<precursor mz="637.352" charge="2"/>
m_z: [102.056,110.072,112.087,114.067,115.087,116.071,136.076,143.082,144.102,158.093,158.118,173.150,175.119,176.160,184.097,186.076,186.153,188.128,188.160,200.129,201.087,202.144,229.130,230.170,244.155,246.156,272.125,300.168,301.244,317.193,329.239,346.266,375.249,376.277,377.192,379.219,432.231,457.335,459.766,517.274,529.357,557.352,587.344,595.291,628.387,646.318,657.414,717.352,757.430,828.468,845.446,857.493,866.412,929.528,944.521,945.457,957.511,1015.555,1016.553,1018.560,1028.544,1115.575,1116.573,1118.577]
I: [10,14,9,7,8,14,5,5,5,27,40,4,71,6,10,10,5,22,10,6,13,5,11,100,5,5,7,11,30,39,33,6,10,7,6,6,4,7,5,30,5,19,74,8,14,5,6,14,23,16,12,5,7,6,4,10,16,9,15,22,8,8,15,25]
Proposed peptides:
1. [TMT6plex]-VK[Succinyl]AEAEAAR (confidence 90%)
Mods: a TMT 6/10/11-plex tag on the N-terminus and succinylation on K2; Molecular formula: C51[13C]4H93N14[15N]O19; Observed mass: 1272.689 Da; Order taken from the database: none
Peak assignments:
y1+	175.12
y2+	246.16
y3+	317.19
y5+	517.27
y6+	646.32
y7+	717.35
y8+	945.46
b1+	329.24
b2+	557.35
b3+	628.39
b4+	757.43
b4++	379.22
b5+	828.47
b6+	957.51
b7+	1028.54
y1-NH3+	158.09
y2-NH3+	229.13
y3-NH3+	300.17
a1+	301.24
a2+	529.36
AA-CO internal	115.09
AA internal	143.08
AE internal	201.09
AEA internal	272.13
imm. E	102.06
imm. R-NH3	112.09
intact tag	230.17

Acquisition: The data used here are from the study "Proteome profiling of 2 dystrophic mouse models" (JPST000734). Species sampled: Mus musculus. Experimental condition: strain: C57BL/6 background; material: tibialis anterior muscle; health: mixed: healthy and Duchenne muscular dystrophy models; time: 80 weeks of age; multiplexed genotypes: wild type, mdx, mdx52 (3 mice each); fraction: IEF fraction 33. The enzyme used for digestion was trypsin. The fragmentation method was HCD, and the measurements were made on Q Exactive.